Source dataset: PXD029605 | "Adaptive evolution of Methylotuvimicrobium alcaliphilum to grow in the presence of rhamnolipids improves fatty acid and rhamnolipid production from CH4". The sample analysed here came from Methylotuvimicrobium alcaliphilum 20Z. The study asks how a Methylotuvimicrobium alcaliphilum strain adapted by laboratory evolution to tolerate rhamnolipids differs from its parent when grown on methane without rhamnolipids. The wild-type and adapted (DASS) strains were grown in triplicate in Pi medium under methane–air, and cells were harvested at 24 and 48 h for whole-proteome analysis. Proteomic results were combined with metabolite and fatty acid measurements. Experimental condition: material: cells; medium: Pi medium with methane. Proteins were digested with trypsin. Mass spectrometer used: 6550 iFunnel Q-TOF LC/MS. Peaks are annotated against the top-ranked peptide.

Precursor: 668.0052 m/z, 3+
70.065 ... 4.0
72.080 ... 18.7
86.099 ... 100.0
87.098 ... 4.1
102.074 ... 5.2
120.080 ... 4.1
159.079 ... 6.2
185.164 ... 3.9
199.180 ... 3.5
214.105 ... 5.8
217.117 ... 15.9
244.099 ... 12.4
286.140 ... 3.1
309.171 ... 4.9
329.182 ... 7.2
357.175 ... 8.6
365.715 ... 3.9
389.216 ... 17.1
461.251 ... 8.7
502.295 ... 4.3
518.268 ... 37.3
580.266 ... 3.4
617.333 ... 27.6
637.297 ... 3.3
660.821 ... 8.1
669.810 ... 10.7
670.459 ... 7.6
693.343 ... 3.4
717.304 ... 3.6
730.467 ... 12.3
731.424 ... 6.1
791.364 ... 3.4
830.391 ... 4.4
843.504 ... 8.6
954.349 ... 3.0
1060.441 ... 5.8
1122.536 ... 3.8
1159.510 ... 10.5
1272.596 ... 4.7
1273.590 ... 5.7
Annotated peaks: 461.251 -> y4 | 518.268 -> y5 | 617.333 -> y6 | 309.171 -> y6++ | 365.715 -> y7++ | 843.504 -> y8 | 357.175 -> b4 | 717.304 -> b8 | 830.391 -> b9 | 1060.441 -> b11 | 1159.510 -> b12 | 1272.596 -> b13 | 159.079 -> a2 | 329.182 -> a4 | 72.080 -> imm. V | 86.099 -> imm. L/I | 1273.590 -> b13 13C
Suggested sequence: DAGLSASDIDDVILVGGQTR
Confidence in the match: probable, 90%
Formula: C83H140N24O33
Monoisotopic mass: 2001.0015 Da
Explained intensity: 64%
From protein: Chaperone protein DnaK (dnaK, G4T2C5)
Position in protein: 326-345
Precursor neutral mass: 2000.994 Da
Residues the ladder does not order: D1-L4, S5-D8, G17-R20